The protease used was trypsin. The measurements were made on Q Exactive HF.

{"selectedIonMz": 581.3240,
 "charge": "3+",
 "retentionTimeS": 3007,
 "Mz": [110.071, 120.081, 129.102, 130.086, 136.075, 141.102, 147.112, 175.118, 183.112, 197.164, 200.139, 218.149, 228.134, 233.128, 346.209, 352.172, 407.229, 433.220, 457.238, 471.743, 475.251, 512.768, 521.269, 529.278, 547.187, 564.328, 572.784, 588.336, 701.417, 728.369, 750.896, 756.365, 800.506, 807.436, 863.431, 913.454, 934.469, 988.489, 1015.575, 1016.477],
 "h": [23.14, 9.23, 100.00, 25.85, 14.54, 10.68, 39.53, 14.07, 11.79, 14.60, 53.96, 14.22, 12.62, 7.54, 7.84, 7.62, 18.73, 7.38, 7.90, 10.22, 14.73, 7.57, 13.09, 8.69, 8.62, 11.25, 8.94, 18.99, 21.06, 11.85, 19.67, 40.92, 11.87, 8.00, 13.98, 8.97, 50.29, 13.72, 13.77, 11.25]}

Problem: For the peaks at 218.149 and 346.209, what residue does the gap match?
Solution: The match is glutamine (Q): gap 128.060, residue mass 128.059.

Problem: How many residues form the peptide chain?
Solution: The peptide has 15 residues.

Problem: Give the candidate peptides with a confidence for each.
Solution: KIFNSHSQVIIEQAK (prob. 99%)

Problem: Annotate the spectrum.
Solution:
147.112,y1 +K
218.149,y2 +A
346.209,y3 +Q
475.251,y4 +E
588.336,y5 +I
701.417,y6 +I
1015.575,y9 +SQV
750.896,y13++
807.436,y14++ +I
471.743,b8++
521.269,b9++ +V
129.102,y1-H2O
130.086,y1-NH3
200.139,y2-H2O
457.238,y4-H2O
512.768,b9-NH3++
110.071,immonium H
120.081,immonium F
Further peaks fit a co-eluting peptide: EFRPPEPYK (2+, m/z 581.80): y3 407.229, b3 433.220, b6 756.365, b8 1016.477